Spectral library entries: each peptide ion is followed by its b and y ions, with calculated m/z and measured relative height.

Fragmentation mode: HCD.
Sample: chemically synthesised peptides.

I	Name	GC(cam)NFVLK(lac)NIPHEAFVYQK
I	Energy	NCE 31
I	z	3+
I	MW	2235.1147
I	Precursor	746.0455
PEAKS
(138.089 5) [y2²⁺]
(147.113 41) [y1]
(275.171 14) [y2]
(332.102 5) [b3]
(342.689 1) [y5²⁺]
(438.235 40) [y3]
(479.171 2) [b4]
(511.259 23) [y8²⁺]
(537.303 13) [y4]
(559.785 25) [y9²⁺]
(559.787 2) [b9²⁺]
(673.349 6) [y11²⁺]
(684.372 38) [y5]
(691.323 11) [b6]
(755.409 21) [y6]
(773.407 27) [y12²⁺]
(829.949 38) [y13²⁺]
(879.483 37) [y14²⁺]
(884.451 23) [y7]
(899.951 11) [b15²⁺]
(953.017 14) [y15²⁺]
(1005.482 6) [b8]
(1010.039 9) [y16²⁺]
(1118.563 100) [y9]
(1231.647 9) [y10]
(1345.690 8) [y11]
(1545.806 2) [y12]
(1658.890 7) [y13]

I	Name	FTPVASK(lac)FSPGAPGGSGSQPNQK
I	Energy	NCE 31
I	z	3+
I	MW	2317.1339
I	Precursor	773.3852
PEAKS
(138.089 1) [y2²⁺]
(147.113 48) [y1]
(249.123 13) [b2]
(275.171 19) [y2]
(346.176 1) [b3]
(379.693 1) [y7²⁺]
(389.214 5) [y3]
(445.245 8) [b4]
(451.720 3) [y9²⁺]
(486.267 42) [y4]
(528.757 100) [y11²⁺]
(564.276 3) [y12²⁺]
(596.306 3) [b11²⁺]
(603.314 5) [b6]
(614.326 3) [y5]
(631.824 7) [b12²⁺]
(641.313 14) [y14²⁺]
(680.351 5) [b13²⁺]
(701.358 5) [y6]
(758.379 19) [y7]
(780.888 7) [b16²⁺]
(803.430 2) [b7]
(845.411 8) [y8]
(858.421 4) [y17²⁺]
(902.433 15) [y9]
(916.944 1) [b19²⁺]
(937.456 3) [y19²⁺]
(950.498 4) [b8]
(959.454 21) [y10]
(1037.530 2) [b9]
(1056.507 69) [y11]
(1127.544 8) [y12]
(1191.604 3) [b11]
(1262.642 3) [b12]
(1281.618 6) [y14]
(1515.719 1) [y16]

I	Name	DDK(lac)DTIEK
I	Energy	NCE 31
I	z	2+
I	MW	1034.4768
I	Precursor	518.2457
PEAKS
(147.113 100) [y1]
(231.061 22) [b2]
(276.155 81) [y2]
(389.239 14) [y3]
(403.219 31) [y6²⁺]
(431.177 30) [b3]
(460.732 8) [y7²⁺]
(490.287 34) [y4]
(605.314 86) [y5]
(647.252 4) [b5]
(805.430 53) [y6]
(889.379 1) [b7]
(920.457 6) [y7]

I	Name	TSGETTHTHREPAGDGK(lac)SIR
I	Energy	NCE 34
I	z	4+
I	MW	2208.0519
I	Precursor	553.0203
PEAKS
(175.119 31) [y1]
(189.087 17) [b2]
(318.142 12) [b9³⁺]
(375.235 17) [y3]
(544.945 12) [y14³⁺]
(578.627 9) [y15³⁺]
(629.331 13) [y11²⁺]
(632.373 26) [y5]
(674.331 100) [y18³⁺]
(697.860 23) [y12²⁺]
(703.342 74) [y19³⁺]
(748.384 44) [y13²⁺]
(804.421 9) [y7]
(816.914 20) [y14²⁺]
(867.438 13) [y15²⁺]
(917.961 9) [y16²⁺]
(972.511 16) [y9]

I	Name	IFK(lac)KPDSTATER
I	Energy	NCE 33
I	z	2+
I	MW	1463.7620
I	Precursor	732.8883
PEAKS
(175.119 13) [y1]
(261.160 6) [b2]
(461.276 16) [b3]
(502.754 5) [y9²⁺]
(602.812 8) [y10²⁺]
(664.326 18) [y6]
(676.346 10) [y11²⁺]
(779.353 4) [y7]
(876.406 100) [y8]
(888.483 11) [b7]
(1004.501 21) [y9]
(1204.617 10) [y10]

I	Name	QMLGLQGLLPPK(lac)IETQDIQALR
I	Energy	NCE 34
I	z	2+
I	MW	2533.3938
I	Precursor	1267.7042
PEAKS
(175.119 7) [y1]
(260.106 4) [b2]
(288.203 3) [y2]
(359.240 2) [y3]
(373.190 5) [b3]
(430.212 5) [b4]
(487.299 3) [y4]
(543.296 5) [b5]
(600.383 16) [y5]
(671.354 3) [b6]
(715.410 3) [y6]
(728.376 4) [b7]
(742.409 2) [y12²⁺]
(790.936 17) [y13²⁺]
(841.460 5) [b8]
(944.516 8) [y8]
(954.544 2) [b9]
(1073.559 5) [y9]
(1186.643 4) [y10]
(1386.759 3) [y11]
(1483.812 9) [y12]
(1580.864 100) [y13]
(1693.948 12) [y14]
(1807.032 2) [y15]
(1864.054 7) [y16]
(1992.112 1) [y17]

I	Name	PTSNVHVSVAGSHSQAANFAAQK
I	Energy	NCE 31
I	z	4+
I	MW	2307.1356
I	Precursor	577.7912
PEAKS
(147.113 77) [y1]
(199.108 14) [b2]
(275.171 14) [y2]
(286.140 12) [b3]
(318.659 100) [b6²⁺]
(346.208 16) [y3]
(368.193 12) [b7²⁺]
(400.183 6) [b4]
(411.709 13) [b8²⁺]
(417.246 3) [y4]
(425.214 7) [b13³⁺]
(454.225 10) [b14³⁺]
(461.243 6) [b9²⁺]
(463.229 32) [y14³⁺]
(496.762 8) [b10²⁺]
(499.251 37) [b5]
(525.262 2) [y16³⁺]
(525.272 2) [b11²⁺]
(544.269 17) [b17³⁺]
(558.285 11) [y17³⁺]
(564.314 9) [y5]
(568.788 48) [b12²⁺]
(582.284 15) [b18³⁺]
(586.794 3) [y11²⁺]
(630.310 11) [y12²⁺]
(636.310 31) [b6]
(636.994 1) [y19³⁺]
(637.318 5) [b13²⁺]
(658.821 6) [y13²⁺]
(678.357 7) [y6]
(694.339 8) [y14²⁺]
(704.019 19) [y21³⁺]
(721.351 11) [b22³⁺]
(735.378 7) [b7]
(737.702 19) [y22³⁺]
(743.873 1) [y15²⁺]
(749.394 30) [y7]
(780.382 14) [b16²⁺]
(787.390 59) [y16²⁺]
(815.900 8) [b17²⁺]
(820.431 14) [y8]
(822.410 3) [b8]
(836.924 6) [y17²⁺]
(872.922 13) [b18²⁺]
(905.453 7) [y18²⁺]
(921.479 4) [b9]
(946.456 8) [b19²⁺]
(948.490 20) [y9]
(992.516 1) [b10]
(1035.522 18) [y10]
(1055.525 4) [y21²⁺]
(1136.569 1) [b12]
(1172.581 2) [y11]

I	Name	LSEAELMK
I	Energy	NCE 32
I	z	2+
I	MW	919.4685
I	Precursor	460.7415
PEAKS
(147.113 27) [y1]
(201.123 28) [b2]
(278.153 22) [y2]
(330.166 2) [b3]
(391.237 18) [y3]
(404.199 1) [y7²⁺]
(520.280 7) [y4]
(530.246 11) [b5]
(591.317 26) [y5]
(720.360 48) [y6]
(807.392 100) [y7]